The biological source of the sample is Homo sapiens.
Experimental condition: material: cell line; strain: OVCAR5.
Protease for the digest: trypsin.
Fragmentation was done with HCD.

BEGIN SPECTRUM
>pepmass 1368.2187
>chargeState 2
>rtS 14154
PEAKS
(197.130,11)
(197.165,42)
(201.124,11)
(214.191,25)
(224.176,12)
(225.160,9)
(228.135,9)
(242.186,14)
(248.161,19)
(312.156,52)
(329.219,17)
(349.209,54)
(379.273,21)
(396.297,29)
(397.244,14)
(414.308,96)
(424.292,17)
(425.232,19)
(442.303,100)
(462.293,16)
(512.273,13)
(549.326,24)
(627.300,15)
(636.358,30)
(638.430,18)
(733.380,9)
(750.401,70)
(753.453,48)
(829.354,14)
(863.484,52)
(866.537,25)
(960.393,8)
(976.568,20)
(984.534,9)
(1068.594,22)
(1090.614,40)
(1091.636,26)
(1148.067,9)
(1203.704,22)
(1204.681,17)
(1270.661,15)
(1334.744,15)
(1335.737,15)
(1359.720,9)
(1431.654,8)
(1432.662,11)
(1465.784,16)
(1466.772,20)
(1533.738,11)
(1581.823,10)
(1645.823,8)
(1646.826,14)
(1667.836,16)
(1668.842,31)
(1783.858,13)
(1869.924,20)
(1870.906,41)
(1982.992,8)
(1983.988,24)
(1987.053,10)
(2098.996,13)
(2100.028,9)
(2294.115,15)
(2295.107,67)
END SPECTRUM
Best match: KISIPVDISDSDMMLNIINSSITTK
P(correct): 99%
Modifications: none
Precursor mass error: +3.5 ppm
Explained intensity: 69%
Species: Homo sapiens
Precursor neutral mass: 2734.423 Da
Residues whose order the peaks leave open: K1-I2, P5-V6, S9-D10, S11-D12, T24-K25
What each peak is:
ion	m/z
y(2)	248.161
y(3)	349.209
y(4)	462.293
y(5)	549.326
y(6)	636.358
y(7)	750.401
y(8)	863.484
y(9)	976.568
y(10)	1090.614
y(11)	1203.704
y(12)	1334.744
y(13)	1465.784
y(15)	1667.836
y(18)	1982.992
y(21)	2294.115
b(2)	242.186
b(3)	329.219
b(4)	442.303
b(6)	638.430
b(7)	753.453
b(8)	866.537
b(10)	1068.594
b(12)	1270.661
b(15)	1645.823
b(2)-H2O	224.176
b(2)-NH3	225.160
b(4)-H2O	424.292
a(2)	214.191
a(4)	414.308
int. PV	197.130
int. IS	201.124
int. LN	228.135
int. PVD	312.156
int. SIPV	397.244
int. PVDIS	512.273
int. PVDISD	627.300
y(12) 13C	1335.737
b(15) 13C	1646.826
y(15) 13C	1668.842